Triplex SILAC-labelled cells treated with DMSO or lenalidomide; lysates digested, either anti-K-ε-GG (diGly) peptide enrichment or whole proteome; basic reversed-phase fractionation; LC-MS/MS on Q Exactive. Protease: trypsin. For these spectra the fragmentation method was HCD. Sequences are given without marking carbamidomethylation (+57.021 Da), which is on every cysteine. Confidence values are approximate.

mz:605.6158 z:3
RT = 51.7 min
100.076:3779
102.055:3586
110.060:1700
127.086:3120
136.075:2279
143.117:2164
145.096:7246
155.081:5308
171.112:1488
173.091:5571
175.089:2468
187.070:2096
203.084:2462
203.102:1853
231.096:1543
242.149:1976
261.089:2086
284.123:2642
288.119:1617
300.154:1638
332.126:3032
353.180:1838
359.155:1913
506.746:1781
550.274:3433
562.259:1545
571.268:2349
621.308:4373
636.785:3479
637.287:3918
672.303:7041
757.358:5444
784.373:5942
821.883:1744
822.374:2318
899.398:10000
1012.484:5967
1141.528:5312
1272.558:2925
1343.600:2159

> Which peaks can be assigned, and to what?
899.398 y7, 145.096 a2, 672.303 y11^2, 1012.484 y8, 784.373 y6, 173.091 b2, 757.358 y13^2, 1141.528 y9, 155.081 b2-18, 621.308 y5, 637.287 y10^2+i, 102.055 imm E, 636.785 y10^2, 550.274 y4, 332.126 internal AME, 1272.558 y10, 284.123 b3-18, 175.089 internal AM-28, 203.084 internal AM, 571.268 y9^2, 136.075 imm Y, 143.117 internal GI-28, 1343.600 y11, 187.070 internal EG, 261.089 internal ME, 242.149 internal GIA, 359.155 b4, 203.102 internal TE-28, 506.746 y8^2, 821.883 y14^2, 300.154 internal EGI, 288.119 internal TEG, 562.259 y9-18^2, 231.096 internal TE, 171.112 internal GI

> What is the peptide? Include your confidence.
ATEGIAMEIDYASCKR
P(correct): 99%
Close rivals: none found

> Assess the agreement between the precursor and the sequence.
With a calculated m/z of 605.6186, the error comes to -4.6 ppm.

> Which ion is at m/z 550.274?
The peak at m/z 550.274 comes from y4, that is, the last 4 residues (SCKR), charge 1+.

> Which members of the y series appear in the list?
y4, y5, y6, y7, y8, y9, y10, y11, y13 and y14.

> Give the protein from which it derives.
Paired amphipathic helix protein Sin3a (SIN3A, Q96ST3), residues 538 to 553.